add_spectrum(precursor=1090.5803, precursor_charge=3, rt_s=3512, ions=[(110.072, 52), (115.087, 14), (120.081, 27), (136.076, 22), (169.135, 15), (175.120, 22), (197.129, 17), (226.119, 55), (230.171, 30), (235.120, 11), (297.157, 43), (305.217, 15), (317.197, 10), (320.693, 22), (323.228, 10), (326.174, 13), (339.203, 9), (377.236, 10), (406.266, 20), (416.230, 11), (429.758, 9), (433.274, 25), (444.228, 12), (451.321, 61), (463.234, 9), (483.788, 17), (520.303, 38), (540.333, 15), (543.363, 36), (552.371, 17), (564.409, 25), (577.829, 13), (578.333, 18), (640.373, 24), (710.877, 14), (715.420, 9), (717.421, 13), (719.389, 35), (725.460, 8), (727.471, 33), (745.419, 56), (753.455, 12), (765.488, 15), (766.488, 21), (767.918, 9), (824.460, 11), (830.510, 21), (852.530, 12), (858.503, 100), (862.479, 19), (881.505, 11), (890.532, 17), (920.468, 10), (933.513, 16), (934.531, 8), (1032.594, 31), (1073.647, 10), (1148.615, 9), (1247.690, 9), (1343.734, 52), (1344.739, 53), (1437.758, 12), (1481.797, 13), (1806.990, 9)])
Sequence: [+304.2071]-QSPQLPQAFYPVEHPVDVAFGDILAAR
Assignment confidence: 0.90
Modifications: a TMTpro tag on the N-terminus | Chemical formula: C145[13C]7H230N36[15N]2O42 | Theoretical neutral mass: 3268.7205 Da | Matched intensity: 60% | Cleavages seen: 11 of 26 | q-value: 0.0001 | Protein match: Peptidyl-glycine alpha-amidating monooxygenase (Pam, P97467) | Position in protein: 265-291 | Organism: Mus musculus | Precursor neutral mass: 3268.719 Da
Annotated peaks:
* 110.07 = imm. H
* 120.08 = imm. F
* 136.08 = imm. Y
* 169.14 = PV-CO internal
* 175.12 = y1
* 197.13 = PV internal
* 226.12 = PQ internal
* 235.12 = HP internal
* 297.16 = PQA internal
* 305.22 = whole tag
* 317.20 = y3
* 320.69 = y6-H2O++
* 326.17 = PVE internal
* 339.20 = PQL internal
* 433.27 = b1
* 444.23 = PQAF internal
* 463.23 = PVEH internal
* 520.30 = b2
* 543.36 = y5
* 640.37 = y6-H2O
* 717.42 = a4
* 745.42 = b4
* 830.51 = a5
* 858.50 = b5
* 862.48 = y8
* 933.51 = y9
* 1032.59 = y10
* 1343.73 = y13
* 1344.74 = y13 isotope

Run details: Taxon: Mus musculus. Recorded for this sample: material: medial prefrontal cortex. Proteolytic enzyme: trypsin. These spectra were measured on Orbitrap Fusion Lumos.